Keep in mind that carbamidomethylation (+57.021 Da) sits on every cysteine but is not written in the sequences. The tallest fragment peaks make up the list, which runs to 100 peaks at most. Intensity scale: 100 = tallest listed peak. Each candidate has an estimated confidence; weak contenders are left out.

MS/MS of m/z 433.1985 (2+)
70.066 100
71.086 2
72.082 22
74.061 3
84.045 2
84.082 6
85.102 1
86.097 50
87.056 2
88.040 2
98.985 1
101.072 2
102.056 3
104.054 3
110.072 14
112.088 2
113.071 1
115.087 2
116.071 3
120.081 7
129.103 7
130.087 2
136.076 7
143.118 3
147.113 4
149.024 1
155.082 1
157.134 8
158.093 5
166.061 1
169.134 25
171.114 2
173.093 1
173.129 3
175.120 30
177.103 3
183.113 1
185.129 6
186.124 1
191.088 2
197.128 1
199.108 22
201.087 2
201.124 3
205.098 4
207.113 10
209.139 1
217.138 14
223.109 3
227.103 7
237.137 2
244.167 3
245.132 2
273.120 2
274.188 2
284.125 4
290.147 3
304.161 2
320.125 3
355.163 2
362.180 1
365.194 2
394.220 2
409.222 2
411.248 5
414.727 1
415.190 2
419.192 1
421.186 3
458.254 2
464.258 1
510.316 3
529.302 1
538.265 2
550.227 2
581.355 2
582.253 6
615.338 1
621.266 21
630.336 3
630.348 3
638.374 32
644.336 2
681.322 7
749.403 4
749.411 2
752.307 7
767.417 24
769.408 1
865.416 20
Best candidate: LMAEMDR
Estimated probability: 0.99
PTMs: none
Monoisotopic mass: 864.3834 Da
Precursor error: -1.1 ppm
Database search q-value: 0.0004
Species: Streptomyces rimosus
Precursor neutral mass: 864.382 Da
Fragment ions: E-H2O immonium (84.045), L/I immonium (86.097), D immonium (88.040), E immonium (102.056), M immonium (104.054), R-NH3 immonium (112.088), y1-NH3+ (158.093), y1+ (175.120), a2+ (217.138), b2+ (245.132), y2-NH3+ (273.120), y2+ (290.147), y3+ (421.186), y4+ (550.227), y5+ (621.266), y6+ (752.307)

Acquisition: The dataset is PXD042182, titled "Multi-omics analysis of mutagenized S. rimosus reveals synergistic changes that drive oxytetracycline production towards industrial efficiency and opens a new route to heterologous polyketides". The sample analysed here came from Streptomyces rimosus subsp. rimosus. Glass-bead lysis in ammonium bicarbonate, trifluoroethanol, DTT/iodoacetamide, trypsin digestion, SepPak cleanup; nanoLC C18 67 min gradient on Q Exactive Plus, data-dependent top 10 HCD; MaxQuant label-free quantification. Sample conditions: material: cells. Protease used: trypsin. The peak lists were processed by MaxQuant, which moves fragments of known charge to their 1+ m/z.